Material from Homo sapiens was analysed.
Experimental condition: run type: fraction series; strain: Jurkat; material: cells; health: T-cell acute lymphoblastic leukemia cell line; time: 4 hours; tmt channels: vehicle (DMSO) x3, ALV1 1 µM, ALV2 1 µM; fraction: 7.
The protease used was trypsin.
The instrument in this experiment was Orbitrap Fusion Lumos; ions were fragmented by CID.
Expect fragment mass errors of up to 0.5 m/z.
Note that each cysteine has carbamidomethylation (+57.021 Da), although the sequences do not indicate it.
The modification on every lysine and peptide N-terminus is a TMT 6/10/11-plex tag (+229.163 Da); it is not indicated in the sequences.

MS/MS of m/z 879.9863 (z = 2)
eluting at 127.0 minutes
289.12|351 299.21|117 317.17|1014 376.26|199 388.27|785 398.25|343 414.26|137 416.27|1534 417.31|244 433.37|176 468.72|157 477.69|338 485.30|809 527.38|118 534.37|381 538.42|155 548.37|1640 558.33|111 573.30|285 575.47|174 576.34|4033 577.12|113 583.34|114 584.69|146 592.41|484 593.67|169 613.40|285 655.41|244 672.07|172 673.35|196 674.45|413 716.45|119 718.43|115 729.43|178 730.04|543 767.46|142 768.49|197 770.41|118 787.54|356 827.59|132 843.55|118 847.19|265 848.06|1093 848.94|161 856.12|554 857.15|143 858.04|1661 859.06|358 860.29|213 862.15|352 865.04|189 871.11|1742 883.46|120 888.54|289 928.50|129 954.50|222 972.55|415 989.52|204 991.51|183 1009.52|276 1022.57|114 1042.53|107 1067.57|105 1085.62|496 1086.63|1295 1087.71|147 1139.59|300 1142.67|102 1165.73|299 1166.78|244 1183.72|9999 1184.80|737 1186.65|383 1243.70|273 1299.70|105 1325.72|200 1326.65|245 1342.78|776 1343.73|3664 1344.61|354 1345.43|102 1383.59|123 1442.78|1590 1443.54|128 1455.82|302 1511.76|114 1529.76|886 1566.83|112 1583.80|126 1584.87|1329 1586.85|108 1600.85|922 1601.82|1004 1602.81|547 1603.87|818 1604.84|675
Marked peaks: y11 = 1183.72 | b3 = 576.34 | y12 = 1343.73 | p-H2O++ = 871.11 | a3 = 548.37 | y13 = 1442.78 | b2 = 416.27 | b13 = 1584.87 | y10 = 1086.63 | b1 = 317.17 | a2 = 388.27 | b11 = 1342.78 | y11 13C = 1184.80 | b8 = 1085.62 | y11++ = 592.41 | y6 = 674.45 | b9 = 1186.65 | y7 = 787.54 | y12 13C = 1344.61 | a1 = 289.12 | b2-H2O = 398.25 | b12 = 1455.82 | y11-H2O = 1165.73 | y8 = 888.54 | y5 = 573.30 | b10 = 1243.70 | y12-NH3 = 1326.65 | y3 = 417.31 | y11-H2O 13C = 1166.78 | b4-H2O = 655.41 | b7-H2O = 954.50 | y9 = 989.52 | y12-H2O = 1325.72 | y10 13C = 1087.71
Peptide: SVCPPTTLTGVLER
Probability correct: 99%
Monoisotopic mass: 1757.9549 Da
Mass error: +1.8 ppm
Explained intensity: 67%
Backbone bonds with an ion: 13 of 13
Organism: Homo sapiens
Measured neutral mass: 1757.958 Da
Residues the ladder does not order: none